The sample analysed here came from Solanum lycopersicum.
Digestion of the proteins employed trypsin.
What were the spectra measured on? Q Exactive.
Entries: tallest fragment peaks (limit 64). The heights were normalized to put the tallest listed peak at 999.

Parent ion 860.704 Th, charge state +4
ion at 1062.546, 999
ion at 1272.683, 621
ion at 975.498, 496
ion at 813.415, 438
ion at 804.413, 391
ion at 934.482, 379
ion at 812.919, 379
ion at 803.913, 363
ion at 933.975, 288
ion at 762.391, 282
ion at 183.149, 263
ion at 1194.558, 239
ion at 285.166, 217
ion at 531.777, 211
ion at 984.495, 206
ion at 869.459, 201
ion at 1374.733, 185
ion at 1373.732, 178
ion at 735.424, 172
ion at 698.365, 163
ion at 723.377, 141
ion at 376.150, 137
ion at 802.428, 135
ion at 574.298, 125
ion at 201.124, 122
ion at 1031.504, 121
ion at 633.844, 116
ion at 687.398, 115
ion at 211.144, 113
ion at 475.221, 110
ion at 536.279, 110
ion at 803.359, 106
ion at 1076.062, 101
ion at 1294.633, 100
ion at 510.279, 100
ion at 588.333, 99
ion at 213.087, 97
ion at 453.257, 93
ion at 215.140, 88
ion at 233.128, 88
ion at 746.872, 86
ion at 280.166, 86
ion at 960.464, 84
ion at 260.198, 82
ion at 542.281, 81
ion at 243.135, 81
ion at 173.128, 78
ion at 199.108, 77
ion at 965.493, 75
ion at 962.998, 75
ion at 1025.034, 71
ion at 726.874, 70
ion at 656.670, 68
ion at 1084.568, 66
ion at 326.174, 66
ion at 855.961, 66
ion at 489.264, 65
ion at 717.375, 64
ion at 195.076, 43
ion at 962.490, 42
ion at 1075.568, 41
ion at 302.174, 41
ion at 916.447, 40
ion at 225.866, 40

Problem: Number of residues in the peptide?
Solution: Length: 32 residues.

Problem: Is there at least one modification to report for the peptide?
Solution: Negative.

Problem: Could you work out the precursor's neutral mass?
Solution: Computed: 3438.787 Da. Method: (m/z − 1.00728) × 4.

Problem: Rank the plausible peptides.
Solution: RQPAGPKPGFMVEGATLETVTPIPYDVVNDLK
Probability: 0.99
Other possibilities: -

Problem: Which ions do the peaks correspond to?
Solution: 1062.546 (y9+), 1272.683 (y11+), 975.498 (b19-H2O++), 813.415 (b16++ iso1), 804.413 (b16-NH3++), 934.482 (b18++ iso1), 812.919 (b16++), 803.913 (b16-H2O++), 933.975 (b18++), 762.391 (b15++), 183.149 (internal PI-CO), 285.166 (b2+), 531.777 (y9++), 984.495 (b19++), 869.459 (b17++), 1374.733 (y12+ iso1), 1373.732 (y12+), 735.424 (b7+), 698.365 (b13++), 723.377 (b21+++), 376.150 (internal PYD), 802.428 (y7+), 201.124 (internal TV), 633.844 (b12++), 687.398 (y6+), 211.144 (internal PI), 475.221 (internal PYDV), 1076.062 (b21-NH3++), 510.279 (b5+), 588.333 (y5+), 453.257 (b4+), 215.140 (internal TL), 260.198 (y2+), 542.281 (b16+++), 243.135 (internal LE), 173.128 (internal TV-CO), 199.108 (internal TP), 965.493 (y8+), 1025.034 (b20-H2O++), 726.874 (b14++), 656.670 (b19+++), 1084.568 (b21++), 489.264 (y4+), 1075.568 (b21-H2O++), 302.174 (internal TVT)